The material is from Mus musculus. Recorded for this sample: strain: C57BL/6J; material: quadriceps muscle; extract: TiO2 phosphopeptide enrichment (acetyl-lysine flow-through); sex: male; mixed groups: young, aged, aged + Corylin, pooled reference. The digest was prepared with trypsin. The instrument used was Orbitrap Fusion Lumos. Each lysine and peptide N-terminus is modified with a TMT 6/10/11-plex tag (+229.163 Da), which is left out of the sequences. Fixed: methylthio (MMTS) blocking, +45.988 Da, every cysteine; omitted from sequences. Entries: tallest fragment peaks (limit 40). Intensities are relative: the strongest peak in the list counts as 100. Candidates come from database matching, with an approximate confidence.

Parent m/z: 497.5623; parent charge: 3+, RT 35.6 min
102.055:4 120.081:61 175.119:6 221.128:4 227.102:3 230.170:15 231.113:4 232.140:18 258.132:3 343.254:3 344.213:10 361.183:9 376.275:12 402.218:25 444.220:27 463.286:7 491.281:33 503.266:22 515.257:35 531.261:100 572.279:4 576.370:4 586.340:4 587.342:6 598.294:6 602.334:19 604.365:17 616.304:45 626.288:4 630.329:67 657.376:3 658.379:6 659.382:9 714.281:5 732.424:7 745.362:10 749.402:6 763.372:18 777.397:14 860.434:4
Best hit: GDEVFTAT[Phospho]EGR (prob. 99%)
PTMs: phosphorylation on T8 | Theoretical neutral mass: 1489.6653 Da | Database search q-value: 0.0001 | Protein: Myosin-binding protein C, fast-type (Mybpc2, Q5XKE0) | Measured neutral mass: 1489.665 Da
Annotation:
102.055 4 E immonium
120.081 61 F immonium
175.119 6 y1+
221.128 4 none
227.102 3 none
230.170 15 intact tag
231.113 4 none
232.140 18 y2+
258.132 3 y5-H3PO4++
343.254 3 none
344.213 10 none
361.183 9 y3+
376.275 12 none
402.218 25 b2+
444.220 27 y4-H3PO4+
463.286 7 none
491.281 33 none
503.266 22 a3+
515.257 35 y5-H3PO4+
531.261 100 b3+
572.279 4 none
576.370 4 none
586.340 4 none
587.342 6 none
598.294 6 none
602.334 19 a4+
604.365 17 none
616.304 45 y6-H3PO4+
626.288 4 none
630.329 67 b4+
657.376 3 none
658.379 6 none
659.382 9 none
714.281 5 y6+
732.424 7 none
745.362 10 none
749.402 6 a5+
763.372 18 y7-H3PO4+
777.397 14 b5+
860.434 4 b6-H2O+